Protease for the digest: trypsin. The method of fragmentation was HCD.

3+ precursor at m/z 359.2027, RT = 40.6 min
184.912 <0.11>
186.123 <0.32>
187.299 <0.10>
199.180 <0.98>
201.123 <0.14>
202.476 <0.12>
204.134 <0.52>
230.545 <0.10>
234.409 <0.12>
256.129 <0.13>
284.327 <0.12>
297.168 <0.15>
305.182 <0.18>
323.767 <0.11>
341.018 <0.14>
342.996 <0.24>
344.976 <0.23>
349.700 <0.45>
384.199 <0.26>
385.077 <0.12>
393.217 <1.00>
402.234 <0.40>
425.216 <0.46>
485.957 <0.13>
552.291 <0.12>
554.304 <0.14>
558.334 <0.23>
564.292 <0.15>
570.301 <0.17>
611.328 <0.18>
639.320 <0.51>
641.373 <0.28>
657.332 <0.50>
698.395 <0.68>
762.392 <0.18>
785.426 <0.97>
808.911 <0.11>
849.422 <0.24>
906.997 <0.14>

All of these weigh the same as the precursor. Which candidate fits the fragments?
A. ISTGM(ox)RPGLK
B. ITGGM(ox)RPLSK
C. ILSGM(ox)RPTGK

Final answer: C, ILSGM(ox)RPTGK.

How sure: 0.99
Fragment assignments: {"y2-H2O": 186.123, "a2": 199.180, "y2": 204.134, "internal-PTG": 256.129, "y3": 305.182, "y8-CH4SO^2+": 393.217, "y4": 402.234, "y8^2+": 425.216, "y5": 558.334, "y6-CH4SO": 641.373, "y7-CH4SO": 698.395, "y7": 762.392, "y8-CH4SO": 785.426, "y8": 849.422}